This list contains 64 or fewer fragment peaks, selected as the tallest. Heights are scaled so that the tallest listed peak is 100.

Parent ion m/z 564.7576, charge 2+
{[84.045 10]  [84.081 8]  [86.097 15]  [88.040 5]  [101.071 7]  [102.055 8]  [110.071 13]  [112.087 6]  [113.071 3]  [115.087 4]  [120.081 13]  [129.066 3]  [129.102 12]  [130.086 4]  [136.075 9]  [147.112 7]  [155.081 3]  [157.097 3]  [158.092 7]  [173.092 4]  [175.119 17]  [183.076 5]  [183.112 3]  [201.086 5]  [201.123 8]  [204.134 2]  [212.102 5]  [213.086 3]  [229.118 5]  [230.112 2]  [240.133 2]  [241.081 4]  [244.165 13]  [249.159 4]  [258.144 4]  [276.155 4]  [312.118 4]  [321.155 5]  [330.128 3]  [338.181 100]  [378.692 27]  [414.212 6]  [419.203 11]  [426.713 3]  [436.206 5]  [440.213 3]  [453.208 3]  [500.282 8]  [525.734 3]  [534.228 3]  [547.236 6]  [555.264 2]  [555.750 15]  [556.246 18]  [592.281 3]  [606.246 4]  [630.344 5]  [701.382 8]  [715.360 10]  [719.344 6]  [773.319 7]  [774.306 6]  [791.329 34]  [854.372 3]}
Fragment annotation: 175.119 is y1+ +R, 338.181 is y2+ +Y, 453.208 is y3+ +D, 378.692 is y5++ +FR, 436.206 is y6++ +D, 791.329 is b6+, 158.092 is y1-NH3+, 321.155 is y2-NH3+, 592.281 is y4-NH3+, 854.372 is y6-NH3+, 241.081 is b2-NH3+, 773.319 is b6-H2O+, 774.306 is b6-NH3+, 101.071 is a1+, 230.112 is a2+, 555.750 is parent-H2O++, 556.246 is parent-NH3++, 419.203 is int DFR, 534.228 is int DFRD, 84.045 is immonium E-H2O, 88.040 is immonium D, 102.055 is immonium E, 112.087 is immonium R-NH3, 120.081 is immonium F, 136.075 is immonium Y
Sequences that fit:
1. QEDFRDYR 0.99
Formula: C48H69N15O17 | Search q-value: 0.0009 | From protein: Actinin alpha 4 (ACTN4, A0A671W9K9) | Precursor neutral mass: 1127.501 Da

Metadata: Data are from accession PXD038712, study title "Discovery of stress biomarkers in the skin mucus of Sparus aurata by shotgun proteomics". The sample was taken from Sparus aurata. Sample details: material: skin mucus; treatment: hypoxia. Digestion enzyme: trypsin. The instrument was Q Exactive.